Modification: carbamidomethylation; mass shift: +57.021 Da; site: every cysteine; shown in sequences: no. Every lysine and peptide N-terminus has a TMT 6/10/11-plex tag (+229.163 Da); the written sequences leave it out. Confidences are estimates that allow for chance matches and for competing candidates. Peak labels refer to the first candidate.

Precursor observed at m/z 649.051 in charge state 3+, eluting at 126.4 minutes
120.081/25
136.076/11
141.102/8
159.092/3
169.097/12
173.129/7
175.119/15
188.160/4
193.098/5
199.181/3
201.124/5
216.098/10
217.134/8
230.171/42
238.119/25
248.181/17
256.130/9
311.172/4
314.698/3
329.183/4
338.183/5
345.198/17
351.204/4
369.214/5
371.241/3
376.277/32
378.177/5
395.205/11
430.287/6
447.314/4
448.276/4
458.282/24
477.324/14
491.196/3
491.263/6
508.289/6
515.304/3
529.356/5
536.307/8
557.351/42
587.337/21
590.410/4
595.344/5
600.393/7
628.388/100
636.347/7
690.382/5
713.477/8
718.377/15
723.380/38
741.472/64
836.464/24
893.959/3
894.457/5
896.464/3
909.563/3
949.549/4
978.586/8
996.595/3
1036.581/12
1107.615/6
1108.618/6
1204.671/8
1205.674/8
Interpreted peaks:
- 175.119: y1 +R
- 338.183: y2 +Y
- 395.205: y3 +G
- 508.289: y4 +I
- 636.347: y5 +Q
- 723.380: y6 +S
- 836.464: y7 +I
- 949.549: y8 +L
- 1036.581: y9 +S
- 1107.615: y10 +A
- 1204.671: y11 +P
- 345.198: b1 +D
- 458.282: b2 +L
- 557.351: b3 +V
- 628.388: b4 +A
- 741.472: b5 +L
- 909.563: b7 +PA
- 996.595: b8 +S
- 378.177: y3-NH3
- 491.263: y4-NH3
- 978.586: b8-H2O
- 430.287: a2
- 529.356: a3
- 600.393: a4
- 713.477: a5
- 141.102: internal PA-CO
- 169.097: internal PA
- 173.129: internal SL-CO
- 201.124: internal SL
- 216.098: internal SQ
- 238.119: internal PAS-H2O
- 256.130: internal PAS
- 311.172: internal ISQ-H2O
- 329.183: internal ISQ
- 369.214: internal LPAS
- 136.076: immonium Y
- 230.171: intact tag
- 1108.618: y10 iso1
- 1205.674: y11 iso1
Call: DLVALPASLISQIGYR (prob. 99%)
Elemental formula: C86[13C]4H150N21[15N]O25
Theoretical neutral mass: 1944.1247 Da
Intensity explained: 74%
Bond coverage: 15 of 15
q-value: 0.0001
Measured neutral mass: 1944.131 Da

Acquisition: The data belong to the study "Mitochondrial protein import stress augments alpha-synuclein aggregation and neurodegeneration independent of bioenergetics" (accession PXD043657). Species of origin: Mus musculus. Proteolytic enzyme: trypsin. Analysis was carried out on Orbitrap Fusion Lumos.